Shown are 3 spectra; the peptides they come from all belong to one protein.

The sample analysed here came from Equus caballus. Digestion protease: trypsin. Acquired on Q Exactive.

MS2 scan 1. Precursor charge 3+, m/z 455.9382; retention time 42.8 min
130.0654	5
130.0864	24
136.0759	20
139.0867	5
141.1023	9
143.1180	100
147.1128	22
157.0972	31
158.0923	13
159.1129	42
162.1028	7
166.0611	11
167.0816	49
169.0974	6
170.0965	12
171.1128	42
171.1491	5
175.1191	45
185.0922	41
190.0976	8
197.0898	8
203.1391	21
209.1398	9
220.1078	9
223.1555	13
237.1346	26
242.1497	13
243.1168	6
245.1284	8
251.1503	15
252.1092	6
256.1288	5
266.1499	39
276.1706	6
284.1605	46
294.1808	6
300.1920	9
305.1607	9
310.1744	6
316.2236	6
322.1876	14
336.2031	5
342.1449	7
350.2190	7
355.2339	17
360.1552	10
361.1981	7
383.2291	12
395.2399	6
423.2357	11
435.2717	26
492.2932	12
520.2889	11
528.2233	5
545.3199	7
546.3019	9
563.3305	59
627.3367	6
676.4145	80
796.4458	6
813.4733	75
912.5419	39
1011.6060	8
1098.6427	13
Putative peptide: VAPSVVHLQLFR
Chance of being right: 0.99
Peaks accounted for: AP-CO internal at 141.1023 | a_2+ at 143.1180 | PS-CO internal at 157.0972 | y_1-NH3+ at 158.0923 | PS-H2O internal at 167.0816 | AP internal at 169.0974 | b_2+ at 171.1128 | y_1+ at 175.1191 | PS internal at 185.0922 | VH-CO internal at 209.1398 | HL-CO internal at 223.1555 | VH internal at 237.1346 | LQ internal at 242.1497 | HL internal at 251.1503 | APS internal at 256.1288 | PSV-H2O internal at 266.1499 | PSV internal at 284.1605 | y_2-NH3+ at 305.1607 | y_2+ at 322.1876 | VVH internal at 336.2031 | VHL internal at 350.2190 | LQL internal at 355.2339 | PSVV internal at 383.2291 | SVVH internal at 423.2357 | y_3+ at 435.2717 | HLQL internal at 492.2932 | PSVVH internal at 520.2889 | y_4-H2O+ at 545.3199 | y_4-NH3+ at 546.3019 | y_4+ at 563.3305 | y_5+ at 676.4145 | y_6-NH3+ at 796.4458 | y_6+ at 813.4733 | y_7+ at 912.5419 | y_8+ at 1011.6060 | y_9+ at 1098.6427

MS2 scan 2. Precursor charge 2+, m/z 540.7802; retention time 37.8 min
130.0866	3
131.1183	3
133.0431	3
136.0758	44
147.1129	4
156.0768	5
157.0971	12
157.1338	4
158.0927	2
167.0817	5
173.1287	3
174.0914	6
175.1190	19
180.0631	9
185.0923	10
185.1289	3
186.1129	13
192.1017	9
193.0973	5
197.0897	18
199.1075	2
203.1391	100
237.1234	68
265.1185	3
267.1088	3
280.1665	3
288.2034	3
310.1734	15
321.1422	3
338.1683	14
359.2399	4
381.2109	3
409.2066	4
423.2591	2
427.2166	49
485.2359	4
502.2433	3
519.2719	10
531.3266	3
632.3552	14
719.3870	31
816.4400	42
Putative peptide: TYPSLC[+57.0215]ALR
Chance of being right: 0.99
Peaks accounted for: C(cam) immonium at 133.0431 | Y immonium at 136.0758 | PS-CO internal at 157.0971 | AL-CO internal at 157.1338 | y_1-NH3+ at 158.0927 | PS-H2O internal at 167.0817 | y_1+ at 175.1190 | PS internal at 185.0923 | AL internal at 185.1289 | a_2+ at 237.1234 | b_2+ at 265.1185 | y_2+ at 288.2034 | y_3+ at 359.2399 | y_4-NH3+ at 502.2433 | y_4+ at 519.2719 | y_5+ at 632.3552 | y_6+ at 719.3870 | y_7+ at 816.4400

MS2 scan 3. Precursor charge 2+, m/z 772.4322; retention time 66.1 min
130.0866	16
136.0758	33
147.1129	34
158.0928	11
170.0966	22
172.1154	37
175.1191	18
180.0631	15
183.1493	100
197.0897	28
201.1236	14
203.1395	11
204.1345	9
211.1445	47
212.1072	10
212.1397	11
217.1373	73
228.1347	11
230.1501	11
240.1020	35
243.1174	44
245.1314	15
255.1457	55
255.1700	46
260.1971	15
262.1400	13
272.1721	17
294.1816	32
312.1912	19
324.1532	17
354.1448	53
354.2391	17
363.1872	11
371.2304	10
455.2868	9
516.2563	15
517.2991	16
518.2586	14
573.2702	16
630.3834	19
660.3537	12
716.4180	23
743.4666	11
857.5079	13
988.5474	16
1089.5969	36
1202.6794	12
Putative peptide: MLPLTMNLLQELK
Chance of being right: 0.99
Peaks accounted for: y_1-NH3+ at 130.0866 | y_1+ at 147.1129 | a_2+ at 217.1373 | b_2+ at 245.1314 | y_2+ at 260.1971 | PLT-H2O internal at 294.1816 | PLT internal at 312.1912 | y_3-H2O+ at 371.2304 | y_4+ at 517.2991 | y_5+ at 630.3834 | y_6+ at 743.4666 | y_7+ at 857.5079 | y_8+ at 988.5474 | y_9+ at 1089.5969 | y_10+ at 1202.6794

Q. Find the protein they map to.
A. HtrA serine peptidase 4 (HTRA4, F6QQ32).

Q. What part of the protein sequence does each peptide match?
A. TYPSLCALR (127-135), VAPSVVHLQLFR (182-193), MLPLTMNLLQELK (390-402).

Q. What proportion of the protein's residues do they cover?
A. The peptides include 34 of the 482 residues of the protein (7%).